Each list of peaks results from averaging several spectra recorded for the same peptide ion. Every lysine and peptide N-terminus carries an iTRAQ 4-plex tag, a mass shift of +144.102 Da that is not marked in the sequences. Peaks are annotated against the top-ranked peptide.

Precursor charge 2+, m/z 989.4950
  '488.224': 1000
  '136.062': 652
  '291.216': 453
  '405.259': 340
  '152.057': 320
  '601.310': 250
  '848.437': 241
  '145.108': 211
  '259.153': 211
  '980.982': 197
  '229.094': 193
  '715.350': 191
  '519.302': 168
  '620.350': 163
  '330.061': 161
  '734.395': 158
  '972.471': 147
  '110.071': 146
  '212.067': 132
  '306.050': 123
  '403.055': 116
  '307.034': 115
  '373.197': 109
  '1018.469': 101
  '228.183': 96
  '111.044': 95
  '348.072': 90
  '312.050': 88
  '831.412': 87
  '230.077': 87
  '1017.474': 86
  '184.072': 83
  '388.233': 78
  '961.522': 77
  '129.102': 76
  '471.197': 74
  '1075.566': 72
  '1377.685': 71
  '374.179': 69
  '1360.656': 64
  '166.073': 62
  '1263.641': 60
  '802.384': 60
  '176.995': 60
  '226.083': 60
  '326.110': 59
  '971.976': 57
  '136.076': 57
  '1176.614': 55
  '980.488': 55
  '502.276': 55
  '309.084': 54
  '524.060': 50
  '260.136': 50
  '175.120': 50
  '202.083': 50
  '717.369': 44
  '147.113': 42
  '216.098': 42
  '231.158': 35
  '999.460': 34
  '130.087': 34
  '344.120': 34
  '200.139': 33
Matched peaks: 145.108 [whole tag]; 184.072 [int(NS-H2O)]; 202.083 [int(NS)]; 216.098 [int(TN)]; 229.094 [int(NN)]; 230.077 [int(ND)]; 231.158 [a1]; 259.153 [b1]; 291.216 [y1]; 373.197 [b2]; 388.233 [y2-NH3]; 405.259 [y2]; 471.197 [b3-NH3]; 488.224 [b3]; 502.276 [y3-NH3]; 519.302 [y3]; 601.310 [b4]; 620.350 [y4]; 715.350 [b5]; 717.369 [y5-NH3]; 734.395 [y5]; 802.384 [b6]; 831.412 [y6-NH3]; 848.437 [y6]; 961.522 [y7]; 980.488 [parent-H2O++]; 980.982 [parent-NH3++]; 999.460 [b8-H2O]; 1017.474 [b8]; 1018.469 [b8 isotope]; 1075.566 [y8]; 1176.614 [y9]; 1263.641 [y10]; 1360.656 [y11-NH3]; 1377.685 [y11]
Putative peptide: NNDINSTNINNTNNK [0.99]
PTMs: only the fixed ones; Calculated monoisotopic mass: 1976.9755 Da; Matched intensity: 63%; Residues the ladder does not order: none

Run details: Sample source (organism): Plasmodium falciparum. How were the ions fragmented? By HCD.